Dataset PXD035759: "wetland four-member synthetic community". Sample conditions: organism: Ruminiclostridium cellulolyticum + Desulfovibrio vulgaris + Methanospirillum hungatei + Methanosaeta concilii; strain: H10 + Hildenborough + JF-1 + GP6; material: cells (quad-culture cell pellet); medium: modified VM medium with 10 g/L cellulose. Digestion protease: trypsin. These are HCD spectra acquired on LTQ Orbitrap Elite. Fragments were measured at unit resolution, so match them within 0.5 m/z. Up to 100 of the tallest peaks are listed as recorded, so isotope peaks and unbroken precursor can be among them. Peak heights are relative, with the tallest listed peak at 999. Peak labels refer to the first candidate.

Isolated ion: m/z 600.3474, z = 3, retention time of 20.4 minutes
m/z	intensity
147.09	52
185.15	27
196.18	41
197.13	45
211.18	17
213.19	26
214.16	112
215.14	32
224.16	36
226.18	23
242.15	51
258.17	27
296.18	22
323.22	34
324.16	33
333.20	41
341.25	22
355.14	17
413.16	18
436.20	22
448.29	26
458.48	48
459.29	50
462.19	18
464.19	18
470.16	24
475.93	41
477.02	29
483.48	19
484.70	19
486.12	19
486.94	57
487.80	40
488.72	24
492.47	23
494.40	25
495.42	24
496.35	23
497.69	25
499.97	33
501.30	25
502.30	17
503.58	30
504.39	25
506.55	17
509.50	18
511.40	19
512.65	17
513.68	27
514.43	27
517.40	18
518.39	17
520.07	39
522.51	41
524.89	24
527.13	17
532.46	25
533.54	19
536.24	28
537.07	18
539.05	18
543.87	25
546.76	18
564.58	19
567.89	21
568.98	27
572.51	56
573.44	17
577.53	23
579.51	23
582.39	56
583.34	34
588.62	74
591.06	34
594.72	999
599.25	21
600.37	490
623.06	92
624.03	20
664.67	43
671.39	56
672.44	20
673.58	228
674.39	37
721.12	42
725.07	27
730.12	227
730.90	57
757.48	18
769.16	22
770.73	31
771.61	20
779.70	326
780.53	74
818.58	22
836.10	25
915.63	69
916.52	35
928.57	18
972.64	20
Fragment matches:
  594.72 precursor-H2O+++
  779.70 y14++
  673.58 y12++
  730.12 y13++
  214.16 a2
  623.06 y11++
  915.63 y8
  147.09 y1
  242.15 b2
  333.20 y3
  916.52 y8 M+1
  448.29 y4
  341.25 b3
Best match: QIVLTSNKPLKEDSVK [firm, 99%]
Modifications: none
Chemical formula: C79H139N21O26
Matched intensity: 44%
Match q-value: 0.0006
Taxon: Ruminiclostridium cellulolyticum